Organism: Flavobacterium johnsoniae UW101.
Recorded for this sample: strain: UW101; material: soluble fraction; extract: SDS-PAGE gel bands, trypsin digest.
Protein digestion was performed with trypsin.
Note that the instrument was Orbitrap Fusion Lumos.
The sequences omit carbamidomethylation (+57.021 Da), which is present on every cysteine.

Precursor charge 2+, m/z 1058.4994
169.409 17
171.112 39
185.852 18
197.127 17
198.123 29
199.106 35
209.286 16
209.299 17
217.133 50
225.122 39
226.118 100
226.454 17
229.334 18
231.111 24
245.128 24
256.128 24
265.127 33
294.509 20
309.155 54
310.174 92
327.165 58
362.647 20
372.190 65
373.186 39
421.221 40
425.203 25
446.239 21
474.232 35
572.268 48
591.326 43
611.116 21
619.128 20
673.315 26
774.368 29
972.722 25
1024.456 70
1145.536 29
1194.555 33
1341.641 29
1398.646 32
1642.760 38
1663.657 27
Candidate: TPQFPFGFGLSYTTFDYK
Posterior probability: 99%
Runners-up: none
Calculated monoisotopic mass: 2114.9989 Da
Error: -6.9 ppm
Bonds covered: 11 of 17
Protein's organism: Flavobacterium johnsoniae
Precursor neutral mass: 2114.984 Da
Peak assignments:
- PQ internal, 226.118
- y2, 310.174
- y8, 1024.456
- b3, 327.165
- b3-H2O, 309.155
- FP-CO internal, 217.133
- y4, 572.268
- a2, 171.112
- PQF internal, 373.186
- y14, 1642.760
- b2, 199.106
- b4, 474.232
- y10, 1194.555
- y12, 1398.646
- PQ-CO internal, 198.123
- y6, 774.368
- y5, 673.315
- y3, 425.203
- FP internal, 245.128
- a4, 446.239